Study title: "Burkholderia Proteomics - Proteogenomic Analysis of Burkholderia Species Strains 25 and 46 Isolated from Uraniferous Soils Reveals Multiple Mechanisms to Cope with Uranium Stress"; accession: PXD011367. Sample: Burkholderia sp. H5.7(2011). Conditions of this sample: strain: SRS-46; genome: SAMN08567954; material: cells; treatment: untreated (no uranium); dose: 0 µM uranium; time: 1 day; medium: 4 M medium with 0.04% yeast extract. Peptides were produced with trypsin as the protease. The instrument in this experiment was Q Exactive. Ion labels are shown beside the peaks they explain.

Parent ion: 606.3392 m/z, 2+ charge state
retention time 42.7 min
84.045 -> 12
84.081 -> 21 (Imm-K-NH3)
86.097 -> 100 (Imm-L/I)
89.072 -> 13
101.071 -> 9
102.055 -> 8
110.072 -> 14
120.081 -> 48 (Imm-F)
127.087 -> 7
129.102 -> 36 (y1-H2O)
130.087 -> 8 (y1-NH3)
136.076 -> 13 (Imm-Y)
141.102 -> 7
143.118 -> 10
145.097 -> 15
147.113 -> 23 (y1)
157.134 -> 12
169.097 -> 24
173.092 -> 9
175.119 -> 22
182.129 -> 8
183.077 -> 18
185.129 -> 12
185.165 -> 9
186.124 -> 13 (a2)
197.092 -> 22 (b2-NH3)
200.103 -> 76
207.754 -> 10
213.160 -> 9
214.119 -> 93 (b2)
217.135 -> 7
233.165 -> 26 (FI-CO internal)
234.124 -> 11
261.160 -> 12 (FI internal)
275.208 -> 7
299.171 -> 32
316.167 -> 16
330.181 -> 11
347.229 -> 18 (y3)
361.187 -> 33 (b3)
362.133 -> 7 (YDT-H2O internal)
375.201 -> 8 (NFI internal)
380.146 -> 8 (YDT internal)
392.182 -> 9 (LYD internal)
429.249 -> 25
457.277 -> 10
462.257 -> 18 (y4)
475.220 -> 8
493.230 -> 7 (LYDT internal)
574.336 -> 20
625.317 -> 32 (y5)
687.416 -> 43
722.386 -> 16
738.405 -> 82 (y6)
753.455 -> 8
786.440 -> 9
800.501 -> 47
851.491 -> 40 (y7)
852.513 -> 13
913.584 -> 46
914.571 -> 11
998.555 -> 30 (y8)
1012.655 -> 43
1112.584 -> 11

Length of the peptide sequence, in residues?
Residues: 10.

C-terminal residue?
It is lysine (K).

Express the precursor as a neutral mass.
1210.664 Da, i.e. (m/z − 1.00728) × 2.

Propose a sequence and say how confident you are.
#1 VNFILYDTVK 99%